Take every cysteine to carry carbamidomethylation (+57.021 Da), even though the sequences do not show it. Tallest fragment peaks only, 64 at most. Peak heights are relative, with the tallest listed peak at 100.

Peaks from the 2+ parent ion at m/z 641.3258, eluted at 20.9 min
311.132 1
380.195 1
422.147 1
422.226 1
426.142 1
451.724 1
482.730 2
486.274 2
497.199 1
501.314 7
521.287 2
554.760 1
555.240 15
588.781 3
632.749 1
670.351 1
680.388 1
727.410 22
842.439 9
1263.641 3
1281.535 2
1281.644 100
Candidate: [Gln->pyro-Glu]-QEAKDPEALAAR
Est. probability: 90%
Mods: cyclisation to pyroglutamate on the N-terminus
Formula: C54H88N16O20
Monoisotopic mass: 1280.6361 Da
Precursor error: +0.8 ppm
Share of listed intensity explained: 87%
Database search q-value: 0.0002
Protein: Propionyl-CoA carboxylase beta chain (CCNA_02054, A0A0H3CB02)
Protein positions: 442-453
Measured neutral mass: 1280.637 Da
Order not shown by the fragments: Q1-E2, A3-K4, P6-E7, A8-R12
Peak labels: y5 = 501.31, y10^2 = 521.29, b5 = 555.24, y7 = 727.41, y8 = 842.44, p = 1281.64

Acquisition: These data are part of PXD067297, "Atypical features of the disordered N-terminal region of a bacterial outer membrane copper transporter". The sample analysed here came from Caulobacter vibrioides NA1000. Experimental condition: strain: NA1000; medium: PYE. Proteins were cut into peptides with trypsin. Acquired on timsTOF Pro.